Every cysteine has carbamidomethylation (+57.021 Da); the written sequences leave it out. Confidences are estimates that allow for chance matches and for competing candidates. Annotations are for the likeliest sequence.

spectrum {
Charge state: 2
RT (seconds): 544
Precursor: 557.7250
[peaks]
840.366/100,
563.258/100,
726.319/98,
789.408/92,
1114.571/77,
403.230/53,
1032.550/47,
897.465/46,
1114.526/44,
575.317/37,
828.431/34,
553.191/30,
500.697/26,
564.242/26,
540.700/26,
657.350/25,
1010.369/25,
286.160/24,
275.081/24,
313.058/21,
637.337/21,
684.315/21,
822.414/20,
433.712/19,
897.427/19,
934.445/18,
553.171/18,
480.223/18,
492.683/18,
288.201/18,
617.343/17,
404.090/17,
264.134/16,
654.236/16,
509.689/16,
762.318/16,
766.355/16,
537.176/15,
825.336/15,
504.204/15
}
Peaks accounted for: 288.20 y2 +LR; 403.23 y3 +D; 563.26 y4 +C; 726.32 y5 +Y; 840.37 y6 +N; 500.70 y7 2+ +C; 275.08 b2 +NC; 553.17 NYCD internal
Hits:
#1 NCNYCDLR 99%
Modifications: only the fixed ones
Monoisotopic mass: 1113.4332 Da
Mass error: +2.0 ppm
Intensity explained: 33%
Bonds covered: 6 of 7
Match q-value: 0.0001
Protein: Maintenance of telomere capping protein 5 (MTC5, Q03897)
Protein's organism: Saccharomyces cerevisiae
Order not fixed by the main ion series: L7-R8

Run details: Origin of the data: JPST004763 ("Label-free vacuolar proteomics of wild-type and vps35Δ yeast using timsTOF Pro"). Derived from Saccharomyces cerevisiae. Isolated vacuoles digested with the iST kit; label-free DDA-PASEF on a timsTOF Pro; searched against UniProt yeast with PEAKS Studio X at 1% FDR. Recorded for this sample: strain: BY4741; material: isolated vacuoles; genotype: vps35 deletion; time: stationary phase. The protease used was trypsin. Instrument used: timsTOF Pro.